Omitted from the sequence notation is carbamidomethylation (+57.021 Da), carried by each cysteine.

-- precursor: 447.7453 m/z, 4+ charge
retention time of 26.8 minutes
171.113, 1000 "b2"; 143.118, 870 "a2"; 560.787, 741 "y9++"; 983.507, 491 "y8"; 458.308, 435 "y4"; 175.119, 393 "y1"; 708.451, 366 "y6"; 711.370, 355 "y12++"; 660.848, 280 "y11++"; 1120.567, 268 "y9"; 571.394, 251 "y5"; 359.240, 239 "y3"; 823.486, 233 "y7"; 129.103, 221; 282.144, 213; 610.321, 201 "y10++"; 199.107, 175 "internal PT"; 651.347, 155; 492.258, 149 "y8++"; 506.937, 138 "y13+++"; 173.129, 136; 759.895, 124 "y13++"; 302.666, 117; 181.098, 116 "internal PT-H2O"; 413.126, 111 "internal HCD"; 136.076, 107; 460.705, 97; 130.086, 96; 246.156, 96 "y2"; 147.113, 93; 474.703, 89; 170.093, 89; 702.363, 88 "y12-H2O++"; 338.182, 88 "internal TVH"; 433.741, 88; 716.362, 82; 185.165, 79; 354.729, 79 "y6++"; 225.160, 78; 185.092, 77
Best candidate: VAVPTTVHCDHLVLAR (99%)
Mods: only the fixed ones; Taxon: Echinococcus multilocularis; Precursor neutral mass: 1786.952 Da; Order taken from the database: V1-A2

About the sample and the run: The sample was taken from Echinococcus multilocularis. The sample: material: metacestode vesicle tissue; method: nanoLC C18, Q Exactive, data-dependent label-free. Proteins were subjected to digestion with trypsin. The fragments were produced by HCD.